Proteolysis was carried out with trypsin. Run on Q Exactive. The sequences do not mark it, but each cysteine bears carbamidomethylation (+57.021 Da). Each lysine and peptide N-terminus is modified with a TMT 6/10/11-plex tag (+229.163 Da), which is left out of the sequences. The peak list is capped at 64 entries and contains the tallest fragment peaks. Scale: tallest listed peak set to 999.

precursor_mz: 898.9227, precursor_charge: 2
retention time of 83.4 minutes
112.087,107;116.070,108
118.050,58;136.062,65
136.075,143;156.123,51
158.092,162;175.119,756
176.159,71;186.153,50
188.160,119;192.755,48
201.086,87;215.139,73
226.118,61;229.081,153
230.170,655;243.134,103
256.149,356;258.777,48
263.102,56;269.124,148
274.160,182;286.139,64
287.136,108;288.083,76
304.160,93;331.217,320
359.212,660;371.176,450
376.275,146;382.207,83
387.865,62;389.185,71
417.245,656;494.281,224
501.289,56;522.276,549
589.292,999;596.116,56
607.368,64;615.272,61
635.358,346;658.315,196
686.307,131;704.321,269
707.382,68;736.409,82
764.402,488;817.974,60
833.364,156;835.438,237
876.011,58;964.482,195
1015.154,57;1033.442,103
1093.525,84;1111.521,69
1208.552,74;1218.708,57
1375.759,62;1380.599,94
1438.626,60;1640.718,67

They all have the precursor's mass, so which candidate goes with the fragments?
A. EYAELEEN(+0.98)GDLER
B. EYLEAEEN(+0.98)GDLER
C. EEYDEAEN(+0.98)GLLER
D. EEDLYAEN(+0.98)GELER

B, which is EYLEAEEN(+0.98)GDLER.

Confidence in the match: 99%
Fragment ions: [(589.292, "y5"), (175.119, "y1"), (359.212, "b1"), (417.245, "y3"), (230.170, "tag ion"), (522.276, "b2"), (764.402, "b4"), (635.358, "b3"), (331.217, "a1"), (704.321, "y6"), (835.438, "b5"), (494.281, "a2"), (964.482, "b6"), (158.092, "y1-NH3"), (833.364, "y7"), (136.075, "imm Y"), (686.307, "y6-H2O"), (287.136, "y2-NH3"), (112.087, "imm R-NH3"), (1033.442, "y9"), (243.134, "int LE"), (1380.599, "b10"), (304.160, "y2"), (201.086, "int EA"), (1093.525, "b7"), (736.409, "a4"), (288.083, "int N(+0.98)GD"), (1208.552, "b8"), (215.139, "int LE-CO"), (286.139, "int GDL"), (607.368, "a3"), (1438.626, "y12")]